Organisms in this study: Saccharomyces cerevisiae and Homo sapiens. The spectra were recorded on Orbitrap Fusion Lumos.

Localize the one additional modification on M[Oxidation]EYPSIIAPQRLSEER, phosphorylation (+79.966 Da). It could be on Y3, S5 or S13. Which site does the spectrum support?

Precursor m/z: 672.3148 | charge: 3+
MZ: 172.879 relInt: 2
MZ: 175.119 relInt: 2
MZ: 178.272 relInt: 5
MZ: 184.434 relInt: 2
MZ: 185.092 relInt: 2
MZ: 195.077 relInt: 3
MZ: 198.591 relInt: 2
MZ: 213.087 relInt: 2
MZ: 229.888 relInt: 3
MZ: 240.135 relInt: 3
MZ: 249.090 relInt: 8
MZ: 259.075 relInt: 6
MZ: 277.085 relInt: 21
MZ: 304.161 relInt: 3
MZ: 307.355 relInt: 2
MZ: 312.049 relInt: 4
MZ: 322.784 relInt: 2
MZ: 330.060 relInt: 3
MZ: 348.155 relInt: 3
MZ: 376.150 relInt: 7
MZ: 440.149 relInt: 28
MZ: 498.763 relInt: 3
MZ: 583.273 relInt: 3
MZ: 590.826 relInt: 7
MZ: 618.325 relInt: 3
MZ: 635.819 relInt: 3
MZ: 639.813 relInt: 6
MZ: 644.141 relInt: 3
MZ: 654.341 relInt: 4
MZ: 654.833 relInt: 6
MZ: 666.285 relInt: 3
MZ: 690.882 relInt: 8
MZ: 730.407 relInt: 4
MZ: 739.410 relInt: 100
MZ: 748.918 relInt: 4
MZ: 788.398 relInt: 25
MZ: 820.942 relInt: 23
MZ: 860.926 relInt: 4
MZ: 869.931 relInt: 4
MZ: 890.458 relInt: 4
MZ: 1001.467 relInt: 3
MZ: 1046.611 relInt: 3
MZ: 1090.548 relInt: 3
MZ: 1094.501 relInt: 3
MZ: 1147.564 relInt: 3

Position of the modification: S13. Written out: M[Oxidation]EYPSIIAPQRLS[Phospho]EER. The observation of y9(2+) at 583.273, y10(2+) at 639.813 and y8 at 1094.501 is consistent with S13 and inconsistent with S5. The assignment to S13 agrees with b3 at 440.149, y10(2+) at 639.813 and y13(2+) at 788.398, while the assignment to Y3 does not.

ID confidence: 99%
Annotation: 739.41 (y13-98(2+)), 440.15 (b3), 788.40 (y13(2+)), 820.94 (y14-98(2+)), 277.09 (b2), 690.88 (y12-98(2+)), 249.09 (a2), 590.83 (y10-98(2+)), 376.15 (b3-64), 639.81 (y10(2+)), 259.08 (b2-18), 869.93 (y14(2+)), 860.93 (y14-18(2+)), 304.16 (y2), 583.27 (y9(2+)), 1094.50 (y8), 498.76 (y8-98(2+)), 348.16 (YPS internal), 185.09 (PS internal), 175.12 (y1), 213.09 (b2-64)